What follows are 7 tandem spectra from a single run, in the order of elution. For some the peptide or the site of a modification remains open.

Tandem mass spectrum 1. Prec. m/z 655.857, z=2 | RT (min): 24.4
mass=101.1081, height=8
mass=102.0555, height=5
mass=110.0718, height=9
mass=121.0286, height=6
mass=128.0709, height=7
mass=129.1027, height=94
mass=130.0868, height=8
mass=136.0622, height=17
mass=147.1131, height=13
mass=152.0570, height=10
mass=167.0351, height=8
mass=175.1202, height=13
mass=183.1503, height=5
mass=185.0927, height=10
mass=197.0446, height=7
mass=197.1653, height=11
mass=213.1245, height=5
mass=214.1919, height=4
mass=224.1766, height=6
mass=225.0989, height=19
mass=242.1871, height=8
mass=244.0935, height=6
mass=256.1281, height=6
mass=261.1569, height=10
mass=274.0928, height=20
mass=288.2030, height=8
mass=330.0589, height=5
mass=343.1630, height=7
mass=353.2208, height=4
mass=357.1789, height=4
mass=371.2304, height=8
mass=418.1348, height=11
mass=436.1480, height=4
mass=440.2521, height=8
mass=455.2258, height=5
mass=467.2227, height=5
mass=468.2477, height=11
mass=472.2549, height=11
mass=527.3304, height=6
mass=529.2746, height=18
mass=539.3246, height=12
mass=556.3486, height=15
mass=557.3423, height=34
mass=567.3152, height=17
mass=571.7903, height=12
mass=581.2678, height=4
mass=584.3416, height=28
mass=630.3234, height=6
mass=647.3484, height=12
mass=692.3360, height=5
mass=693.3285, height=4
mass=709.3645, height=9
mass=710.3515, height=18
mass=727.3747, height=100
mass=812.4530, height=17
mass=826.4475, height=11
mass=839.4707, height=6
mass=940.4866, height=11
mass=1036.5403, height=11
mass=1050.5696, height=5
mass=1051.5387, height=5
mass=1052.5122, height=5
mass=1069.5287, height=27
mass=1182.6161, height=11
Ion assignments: 147.1131 = y1 | 261.1569 = y2 | 472.2549 = y4 | 529.2746 = y5 | 630.3234 = y6 | 727.3747 = y7 | 826.4475 = y8 | 940.4866 = y9 | 1069.5287 = y10 | 1182.6161 = y11 | 242.1871 = b2 | 371.2304 = b3 | 584.3416 = b5 | 839.4707 = b8 | 1050.5696 = b10 | 129.1027 = y1-H2O | 130.0868 = y1-NH3 | 455.2258 = y4-NH3 | 709.3645 = y7-H2O | 710.3515 = y7-NH3 | 1052.5122 = y10-NH3 | 224.1766 = b2-H2O | 353.2208 = b3-H2O | 468.2477 = b4-NH3 | 567.3152 = b5-NH3 | 101.1081 = a1 | 214.1919 = a2 | 556.3486 = a5 | 647.3484 = p-NH3 2+ | 244.0935 = internal EN | 256.1281 = internal PTG | 343.1630 = internal ENV | 357.1789 = internal IEN | 581.2678 = internal PTGPNN | 102.0555 = E immonium
Suggested sequence: KIENVPTGPNNK, probability 99%
Molecular formula: C56H95N17O19; Intensity explained: 64%; Protein match: Peptidyl-prolyl cis-trans isomerase H (PPIH, O43447); Protein's organism: Homo sapiens; Order not shown by the fragments: P9-N10

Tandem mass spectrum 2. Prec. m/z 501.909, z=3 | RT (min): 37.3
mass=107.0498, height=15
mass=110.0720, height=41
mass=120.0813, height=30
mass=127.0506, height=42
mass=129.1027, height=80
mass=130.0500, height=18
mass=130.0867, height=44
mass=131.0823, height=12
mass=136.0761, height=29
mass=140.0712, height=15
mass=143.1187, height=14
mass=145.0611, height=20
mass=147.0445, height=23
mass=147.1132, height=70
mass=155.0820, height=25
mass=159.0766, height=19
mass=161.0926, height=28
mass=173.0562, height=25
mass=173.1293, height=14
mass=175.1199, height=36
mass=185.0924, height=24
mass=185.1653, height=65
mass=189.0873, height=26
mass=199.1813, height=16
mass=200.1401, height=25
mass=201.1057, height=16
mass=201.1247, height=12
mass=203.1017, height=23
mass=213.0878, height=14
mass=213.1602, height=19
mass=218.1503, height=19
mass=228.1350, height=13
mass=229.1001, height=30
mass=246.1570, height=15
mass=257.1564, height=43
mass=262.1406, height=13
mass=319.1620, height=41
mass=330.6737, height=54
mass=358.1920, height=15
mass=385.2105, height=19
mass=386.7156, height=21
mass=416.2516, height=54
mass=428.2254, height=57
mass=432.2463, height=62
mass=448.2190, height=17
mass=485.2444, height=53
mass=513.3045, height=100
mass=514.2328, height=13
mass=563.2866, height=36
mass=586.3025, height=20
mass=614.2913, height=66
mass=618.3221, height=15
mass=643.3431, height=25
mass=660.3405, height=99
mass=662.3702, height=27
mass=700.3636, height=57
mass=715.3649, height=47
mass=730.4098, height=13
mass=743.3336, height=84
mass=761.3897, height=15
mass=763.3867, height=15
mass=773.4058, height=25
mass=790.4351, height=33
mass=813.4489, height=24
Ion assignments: 147.1132 = y1 | 262.1406 = y2 | 319.1620 = y3 | 432.2463 = y4 | 563.2866 = y5 | 660.3405 = y6 | 330.6737 = y6 2+ | 761.3897 = y7 | 428.2254 = b4 | 485.2444 = b5 | 614.2913 = b6 | 743.3336 = b7 | 129.1027 = y1-H2O | 130.0867 = y1-NH3 | 514.2328 = internal PMIGD
Suggested sequence: RVGN[Deamidated]GEETPMIGDK, probability 95%
Molecular formula: C61H102N18O24S; Intensity explained: 38%; Protein match: Peptidyl-prolyl cis-trans isomerase FKBP5 (FKBP5, Q13451); Protein's organism: Homo sapiens; Order not shown by the fragments: R1-N4

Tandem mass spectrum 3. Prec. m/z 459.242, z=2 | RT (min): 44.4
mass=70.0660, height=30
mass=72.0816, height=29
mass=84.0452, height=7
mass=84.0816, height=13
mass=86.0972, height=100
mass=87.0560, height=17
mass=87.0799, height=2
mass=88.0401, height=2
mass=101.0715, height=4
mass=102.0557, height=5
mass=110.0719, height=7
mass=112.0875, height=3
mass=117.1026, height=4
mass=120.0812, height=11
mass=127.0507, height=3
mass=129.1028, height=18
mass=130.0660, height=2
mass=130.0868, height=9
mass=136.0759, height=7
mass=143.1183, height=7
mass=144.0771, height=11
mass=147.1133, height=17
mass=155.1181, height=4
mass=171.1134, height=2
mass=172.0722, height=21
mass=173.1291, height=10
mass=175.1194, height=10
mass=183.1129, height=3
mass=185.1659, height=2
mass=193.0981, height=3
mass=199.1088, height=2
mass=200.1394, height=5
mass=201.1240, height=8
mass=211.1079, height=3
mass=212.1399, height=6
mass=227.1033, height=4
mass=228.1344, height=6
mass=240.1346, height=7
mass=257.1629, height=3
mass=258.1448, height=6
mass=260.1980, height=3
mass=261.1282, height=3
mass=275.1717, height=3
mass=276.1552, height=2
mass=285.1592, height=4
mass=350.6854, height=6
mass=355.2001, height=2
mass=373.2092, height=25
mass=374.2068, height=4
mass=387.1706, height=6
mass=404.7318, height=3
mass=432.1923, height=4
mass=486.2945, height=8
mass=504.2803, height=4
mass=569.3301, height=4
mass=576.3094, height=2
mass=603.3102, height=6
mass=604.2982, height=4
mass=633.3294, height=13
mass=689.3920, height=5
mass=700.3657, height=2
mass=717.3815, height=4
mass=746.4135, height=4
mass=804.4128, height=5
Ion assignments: 147.1133 = y1 | 276.1552 = y2 | 373.2092 = y3 | 486.2945 = y4 | 633.3294 = y5 | 746.4135 = y6 | 172.0722 = b2 | 285.1592 = b3 | 432.1923 = b4 | 129.1028 = y1-H2O | 130.0868 = y1-NH3 | 258.1448 = y2-H2O | 355.2001 = y3-H2O | 569.3301 = y5-CH4SO | 87.0560 = a1 | 144.0771 = a2 | 257.1629 = a3 | 143.1183 = internal GI-CO | 171.1134 = internal GI | 199.1088 = internal PE-CO | 227.1033 = internal PE | 261.1282 = internal IM[Oxidation] | 70.0660 = P immonium | 84.0452 = E-H2O immonium | 84.0816 = K-NH3 immonium | 86.0972 = L/I immonium | 102.0557 = E immonium
Suggested sequence: [Carbamidomethyl]-GGIM[Oxidation]LPEK, probability 70%; alternatively anything else, probability 30%

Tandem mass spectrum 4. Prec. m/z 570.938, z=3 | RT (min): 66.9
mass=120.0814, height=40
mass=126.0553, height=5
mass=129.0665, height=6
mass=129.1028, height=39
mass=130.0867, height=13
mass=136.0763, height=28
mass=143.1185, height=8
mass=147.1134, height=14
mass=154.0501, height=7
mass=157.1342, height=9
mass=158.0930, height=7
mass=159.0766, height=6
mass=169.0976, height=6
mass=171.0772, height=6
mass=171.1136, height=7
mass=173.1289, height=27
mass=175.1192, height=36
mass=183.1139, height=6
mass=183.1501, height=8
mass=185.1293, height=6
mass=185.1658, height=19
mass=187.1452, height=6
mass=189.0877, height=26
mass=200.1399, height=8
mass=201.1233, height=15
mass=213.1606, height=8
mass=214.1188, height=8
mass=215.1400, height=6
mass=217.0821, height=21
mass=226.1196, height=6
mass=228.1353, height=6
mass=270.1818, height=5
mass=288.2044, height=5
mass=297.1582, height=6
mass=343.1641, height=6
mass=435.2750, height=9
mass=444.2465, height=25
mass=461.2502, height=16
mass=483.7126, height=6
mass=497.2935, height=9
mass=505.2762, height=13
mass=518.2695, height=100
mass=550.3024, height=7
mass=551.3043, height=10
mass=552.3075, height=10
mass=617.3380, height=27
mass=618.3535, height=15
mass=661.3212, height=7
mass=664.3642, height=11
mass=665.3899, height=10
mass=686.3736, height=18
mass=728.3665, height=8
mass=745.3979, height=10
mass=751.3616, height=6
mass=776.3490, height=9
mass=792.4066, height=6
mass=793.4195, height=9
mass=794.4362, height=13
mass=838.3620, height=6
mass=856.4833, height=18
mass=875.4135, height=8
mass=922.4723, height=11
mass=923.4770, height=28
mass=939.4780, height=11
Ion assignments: 175.1192 = y1 | 461.2502 = y5 | 518.2695 = y6 | 617.3380 = y7 | 745.3979 = y8 | 213.1606 = b2 | 270.1818 = b3 | 838.3620 = b8 | 158.0930 = y1-NH3 | 728.3665 = y8-NH3 | 185.1658 = a2 | 214.1188 = internal VGG
Suggested sequence: VIGLSSDLQQVGGASAR + an iron(III) ion in place of three protons (+52.911 Da) (site open), probability 90%
Protein match: Eukaryotic translation initiation factor 3 subunit F (EIF3F, O00303); Protein's organism: Homo sapiens

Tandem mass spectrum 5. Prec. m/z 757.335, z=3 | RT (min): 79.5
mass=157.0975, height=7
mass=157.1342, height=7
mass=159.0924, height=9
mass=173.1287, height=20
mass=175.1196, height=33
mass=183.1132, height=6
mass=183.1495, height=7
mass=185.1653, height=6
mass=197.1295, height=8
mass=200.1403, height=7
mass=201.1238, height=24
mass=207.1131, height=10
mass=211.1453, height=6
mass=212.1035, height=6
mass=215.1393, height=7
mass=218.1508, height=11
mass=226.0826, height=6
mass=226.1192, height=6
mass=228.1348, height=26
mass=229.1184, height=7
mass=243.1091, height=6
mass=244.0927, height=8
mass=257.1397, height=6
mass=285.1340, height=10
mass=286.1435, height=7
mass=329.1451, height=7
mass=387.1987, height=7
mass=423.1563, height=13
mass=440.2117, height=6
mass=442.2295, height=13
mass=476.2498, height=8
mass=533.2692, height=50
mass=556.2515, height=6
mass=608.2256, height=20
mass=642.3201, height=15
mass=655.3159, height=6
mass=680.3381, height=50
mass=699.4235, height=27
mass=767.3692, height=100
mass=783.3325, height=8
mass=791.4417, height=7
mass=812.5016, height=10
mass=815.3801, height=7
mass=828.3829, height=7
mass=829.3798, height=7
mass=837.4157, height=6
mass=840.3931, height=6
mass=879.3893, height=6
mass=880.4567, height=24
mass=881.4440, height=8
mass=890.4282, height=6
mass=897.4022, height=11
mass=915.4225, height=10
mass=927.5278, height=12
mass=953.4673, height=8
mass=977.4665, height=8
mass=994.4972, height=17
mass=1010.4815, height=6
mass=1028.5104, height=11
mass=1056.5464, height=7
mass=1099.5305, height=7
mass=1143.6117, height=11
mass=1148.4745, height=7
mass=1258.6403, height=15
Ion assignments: 175.1196 = y1 | 476.2498 = y4 | 533.2692 = y5 | 680.3381 = y6 | 767.3692 = y7 | 880.4567 = y8 | 994.4972 = y9 | 228.1348 = b2 | 608.2256 = b5 | 387.1987 = y3-H2O | 977.4665 = y9-NH3 | 200.1403 = a2 | 173.1287 = internal LS-CO | 183.1132 = internal LS-H2O | 183.1495 = internal IP-CO | 201.1238 = internal LS | 211.1453 = internal IP | 243.1091 = internal NQ
Suggested sequence: INVDIPEEANQNLSFGATER plus an iron(III) ion in place of three protons (+52.911 Da), site not determined, probability 40%; alternatively anything else, probability 60%

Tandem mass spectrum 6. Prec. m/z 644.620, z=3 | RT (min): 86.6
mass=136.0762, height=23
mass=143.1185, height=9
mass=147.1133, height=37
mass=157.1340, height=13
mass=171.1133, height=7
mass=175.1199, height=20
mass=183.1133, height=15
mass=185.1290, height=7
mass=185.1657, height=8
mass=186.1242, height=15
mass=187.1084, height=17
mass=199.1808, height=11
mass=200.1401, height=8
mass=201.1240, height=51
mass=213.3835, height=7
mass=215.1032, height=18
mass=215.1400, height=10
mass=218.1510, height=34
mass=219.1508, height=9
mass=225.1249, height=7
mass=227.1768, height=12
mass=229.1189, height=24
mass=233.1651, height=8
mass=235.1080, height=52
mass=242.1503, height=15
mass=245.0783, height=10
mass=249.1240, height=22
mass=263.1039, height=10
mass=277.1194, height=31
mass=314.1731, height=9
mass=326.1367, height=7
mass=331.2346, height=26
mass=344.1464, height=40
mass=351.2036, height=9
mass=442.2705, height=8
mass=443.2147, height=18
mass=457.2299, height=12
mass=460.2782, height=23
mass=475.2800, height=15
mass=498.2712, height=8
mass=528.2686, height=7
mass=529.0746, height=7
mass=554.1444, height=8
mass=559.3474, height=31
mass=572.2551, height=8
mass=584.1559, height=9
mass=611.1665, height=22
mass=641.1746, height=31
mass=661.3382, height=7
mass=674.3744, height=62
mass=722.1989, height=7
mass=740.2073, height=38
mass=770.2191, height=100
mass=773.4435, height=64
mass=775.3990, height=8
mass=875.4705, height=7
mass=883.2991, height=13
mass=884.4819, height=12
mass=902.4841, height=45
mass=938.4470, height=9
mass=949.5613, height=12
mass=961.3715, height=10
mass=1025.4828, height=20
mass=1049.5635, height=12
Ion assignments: 147.1133 = y1 | 218.1510 = y2 | 331.2346 = y3 | 460.2782 = y4 | 559.3474 = y5 | 674.3744 = y6 | 773.4435 = y7 | 902.4841 = y8 | 1049.5635 = y9 | 242.1503 = b2 | 584.1559 = b5 | 641.1746 = b6 | 770.2191 = b7 | 883.2991 = b8 | 200.1401 = y2-H2O | 201.1240 = y2-NH3 | 442.2705 = y4-H2O | 884.4819 = y8-H2O | 225.1249 = b2-NH3 | 157.1340 = internal IA-CO | 185.1290 = internal IA | 187.1084 = internal VD-CO | 215.1032 = internal VD | 229.1189 = internal EV | 249.1240 = internal FE-CO | 277.1194 = internal FE | 314.1731 = internal VDV | 326.1367 = internal EVD-H2O | 344.1464 = internal EVD | 443.2147 = internal EVDV | 457.2299 = internal DVEI
Suggested sequence: LQSSDGEIFEVDVEIAK, carrying an iron(III) ion in place of three protons (+52.911 Da) at an undetermined site, probability 90%
Protein match: S-phase kinase-associated protein 1 (SKP1, P63208); Protein's organism: Homo sapiens

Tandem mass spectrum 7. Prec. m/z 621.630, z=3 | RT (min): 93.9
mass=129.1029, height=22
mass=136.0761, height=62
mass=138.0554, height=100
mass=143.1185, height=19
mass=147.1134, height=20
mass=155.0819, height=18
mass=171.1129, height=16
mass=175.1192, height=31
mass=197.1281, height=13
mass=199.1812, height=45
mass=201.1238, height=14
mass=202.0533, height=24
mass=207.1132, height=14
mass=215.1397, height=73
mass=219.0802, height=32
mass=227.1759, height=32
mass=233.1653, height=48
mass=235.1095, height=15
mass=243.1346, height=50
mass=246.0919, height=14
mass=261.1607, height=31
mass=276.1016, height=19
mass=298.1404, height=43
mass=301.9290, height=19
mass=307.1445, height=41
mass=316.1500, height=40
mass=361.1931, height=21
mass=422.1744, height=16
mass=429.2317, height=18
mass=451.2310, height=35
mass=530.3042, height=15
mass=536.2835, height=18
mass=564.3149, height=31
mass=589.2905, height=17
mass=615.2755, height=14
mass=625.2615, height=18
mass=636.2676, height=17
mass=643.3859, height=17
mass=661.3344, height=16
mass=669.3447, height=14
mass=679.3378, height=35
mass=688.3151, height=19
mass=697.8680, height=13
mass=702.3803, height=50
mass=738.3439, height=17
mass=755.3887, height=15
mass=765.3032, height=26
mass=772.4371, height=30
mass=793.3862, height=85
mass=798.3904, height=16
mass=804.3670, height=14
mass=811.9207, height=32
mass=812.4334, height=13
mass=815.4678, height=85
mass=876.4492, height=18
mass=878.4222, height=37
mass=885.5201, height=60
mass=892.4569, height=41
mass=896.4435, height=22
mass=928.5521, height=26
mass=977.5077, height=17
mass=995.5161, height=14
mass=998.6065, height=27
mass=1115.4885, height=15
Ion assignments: 147.1134 = y1 | 307.1445 = y2 | 422.1744 = y3 | 636.2676 = y5 | 129.1029 = y1-H2O | 136.0761 = Y immonium
Suggested sequence: VLM[Oxidation]SVQYFLEDVDC[Carbamidomethyl]K as its M+1 isotope, probability 80%; alternatively anything else, probability 20%

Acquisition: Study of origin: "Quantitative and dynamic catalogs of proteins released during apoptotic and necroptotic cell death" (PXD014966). The sample comes from Homo sapiens. Sample details: time: 7 h; method: label-free. The protein sample was treated with trypsin for digestion. The experiment used HCD for fragmentation.